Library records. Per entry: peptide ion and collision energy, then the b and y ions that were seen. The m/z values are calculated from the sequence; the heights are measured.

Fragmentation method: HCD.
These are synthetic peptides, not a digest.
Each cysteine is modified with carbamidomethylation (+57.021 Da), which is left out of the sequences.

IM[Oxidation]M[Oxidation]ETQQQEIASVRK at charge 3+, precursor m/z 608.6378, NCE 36
147.113 30 y1
245.161 10 y4²⁺
261.127 200 b2
280.679 50 y5²⁺
303.214 70 y2
337.221 40 y6²⁺
401.743 10 y7²⁺
402.282 70 y3
408.162 100 b3
465.772 10 y8²⁺
489.314 380 y4
529.801 10 y9²⁺
537.205 150 b4
560.352 999 y5
638.252 110 b5
644.354 60 y11²⁺
673.436 669 y6
708.876 20 y12²⁺
766.311 110 b6
782.393 30 y13²⁺
802.478 639 y7
855.911 10 y14²⁺
894.370 50 b7
930.537 360 y8
1022.428 10 b8
1058.595 110 y9
1186.654 30 y10
1287.702 30 y11

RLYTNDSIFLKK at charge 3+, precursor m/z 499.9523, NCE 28
147.113 130 y1
268.184 90 y4²⁺
270.192 120 b2
275.208 210 y2
324.726 60 y5²⁺
368.242 170 y6²⁺
382.190 100 b6²⁺
388.292 200 y3
425.706 60 b7²⁺
425.755 60 y7²⁺
433.256 410 b3
534.303 360 b4
535.360 999 y4
648.346 250 b5
648.444 290 y5
735.476 250 y6
763.373 549 b6
963.489 150 b8
1110.558 40 b9
1223.642 40 b10

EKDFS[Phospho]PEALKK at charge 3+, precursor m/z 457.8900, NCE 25
147.113 280 y1
230.168 190 y4²⁺
258.145 50 b2
275.208 90 y2
343.216 999 y6²⁺
373.172 80 b3
388.292 250 y3
426.715 80 y7²⁺
459.329 779 y4
500.249 130 y8²⁺
557.763 280 y9²⁺
588.372 220 y5
613.279 70 b10²⁺
621.810 110 y10²⁺
685.424 120 y6

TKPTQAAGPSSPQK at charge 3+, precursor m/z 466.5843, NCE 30
147.113 130 y1
230.150 150 b2
275.171 30 y2
278.658 90 b5²⁺
314.177 110 b6²⁺
322.174 539 y6²⁺
350.685 180 y7²⁺
372.224 529 y3
459.256 200 y4
470.248 30 b10²⁺
546.288 300 y5
584.801 50 y12²⁺
626.320 50 b13²⁺
627.346 250 b6
643.341 599 y6
698.383 50 b7
700.362 999 y7
755.405 90 b8
771.400 250 y8
842.437 150 y9
970.495 30 y10

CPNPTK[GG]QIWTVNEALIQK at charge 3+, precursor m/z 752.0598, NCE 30
147.113 220 y1
258.091 380 b2
275.171 300 y2
372.134 559 b3
388.255 410 y3
470.719 120 b7²⁺
501.340 240 y4
527.261 180 b8²⁺
570.234 250 b5
572.377 280 y5
620.301 80 b9²⁺
670.824 90 b10²⁺
701.419 230 y6
720.359 60 b11²⁺
812.372 150 b6
815.462 889 y7
914.531 569 y8
940.431 260 b7
942.023 120 y15²⁺
1015.578 999 y9
1053.515 240 b8
1054.533 150 b17²⁺
1201.658 619 y10
1314.742 120 y11

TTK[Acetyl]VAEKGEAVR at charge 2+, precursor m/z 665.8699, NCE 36
175.119 130 y1
203.103 50 b2
330.195 10 y6²⁺
345.224 100 y3
373.208 180 b3
430.235 20 y8²⁺
472.277 40 b4
474.267 40 y4
479.769 60 y9²⁺
531.289 290 y5
564.822 230 y10²⁺
615.346 120 y11²⁺
659.383 330 y6
788.426 260 y7
859.463 999 y8
958.532 599 y9
1128.637 210 y10

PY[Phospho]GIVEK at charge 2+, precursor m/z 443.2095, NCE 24
147.113 989 y1
276.155 290 y2
341.090 270 b2
375.224 80 y3
398.111 140 b3
511.195 949 b4
545.329 170 y5
610.264 999 b5
739.306 829 b6
788.359 280 y6

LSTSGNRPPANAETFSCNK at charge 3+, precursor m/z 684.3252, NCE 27
147.113 20 y1
201.123 300 b2
261.156 30 y2
302.171 20 b3
328.147 10 y5²⁺
378.671 30 y6²⁺
389.203 20 b4
421.186 40 y3
478.711 20 y8²⁺
491.259 20 b10²⁺
508.218 110 y4
535.732 10 y9²⁺
548.281 60 b11²⁺
583.799 30 b12²⁺
648.321 30 b13²⁺
655.287 140 y5
668.304 90 y12²⁺
698.844 30 b14²⁺
716.369 40 b7
746.354 60 y13²⁺
756.334 230 y6
803.376 140 y14²⁺
831.886 559 y15²⁺
875.402 739 y16²⁺
885.377 130 y7
925.926 999 y17²⁺
952.931 20 b18²⁺
956.414 70 y8
969.442 629 y18²⁺
981.511 20 b10
1070.457 50 y9
1166.591 10 b12
1238.547 10 y11
1335.600 20 y12

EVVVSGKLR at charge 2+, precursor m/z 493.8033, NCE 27
175.119 333 y1
229.118 666 b2
328.187 333 b3
379.748 500 y7²⁺
473.319 333 y4
560.352 999 y5
659.420 999 y6
758.488 833 y7